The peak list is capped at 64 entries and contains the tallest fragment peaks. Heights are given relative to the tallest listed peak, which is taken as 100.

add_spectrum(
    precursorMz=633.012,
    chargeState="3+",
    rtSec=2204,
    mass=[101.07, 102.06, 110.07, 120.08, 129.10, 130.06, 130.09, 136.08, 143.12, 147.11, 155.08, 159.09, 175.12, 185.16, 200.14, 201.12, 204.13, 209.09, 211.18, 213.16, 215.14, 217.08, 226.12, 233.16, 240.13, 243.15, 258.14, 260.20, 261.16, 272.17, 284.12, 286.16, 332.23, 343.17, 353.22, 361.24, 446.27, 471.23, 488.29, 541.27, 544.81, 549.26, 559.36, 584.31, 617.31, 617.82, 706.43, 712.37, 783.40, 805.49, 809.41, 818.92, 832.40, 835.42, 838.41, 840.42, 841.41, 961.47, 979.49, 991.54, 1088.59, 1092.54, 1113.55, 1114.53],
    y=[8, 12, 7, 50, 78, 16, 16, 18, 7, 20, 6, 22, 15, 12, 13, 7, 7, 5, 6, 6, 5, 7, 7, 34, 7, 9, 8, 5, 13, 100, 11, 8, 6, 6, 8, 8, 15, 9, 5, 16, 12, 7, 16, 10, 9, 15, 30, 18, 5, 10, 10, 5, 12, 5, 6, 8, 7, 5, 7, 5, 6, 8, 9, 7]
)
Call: LFAKYGEPGEVFINKGK
Confidence: confident
Mods: none; Chemical formula: C90H137N21O24; Theoretical neutral mass: 1896.0145 Da; Share of listed intensity explained: 45%; Organism: Homo sapiens; Observed mass: 1896.014 Da
Explained peaks: [(102.06, "imm. E"), (120.08, "imm. F"), (129.10, "y1-H2O"), (130.09, "y1-NH3"), (136.08, "imm. Y"), (147.11, "y1"), (204.13, "y2"), (233.16, "a2"), (243.15, "b2-H2O"), (261.16, "b2"), (284.12, "internal-GEP"), (332.23, "y3"), (446.27, "y4"), (544.81, "y10++"), (559.36, "y5"), (706.43, "y6"), (783.40, "b14++"), (805.49, "y7"), (809.41, "b7"), (1092.54, "b10")]

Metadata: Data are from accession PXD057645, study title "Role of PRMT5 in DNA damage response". The biological source of the sample is Homo sapiens. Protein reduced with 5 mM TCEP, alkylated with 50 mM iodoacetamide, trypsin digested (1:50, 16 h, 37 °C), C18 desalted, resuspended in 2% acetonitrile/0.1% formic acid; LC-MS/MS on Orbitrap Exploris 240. Experimental condition: treatment: untreated. Proteins were subjected to digestion with trypsin. How were the spectra acquired? On Orbitrap Exploris 240, using HCD.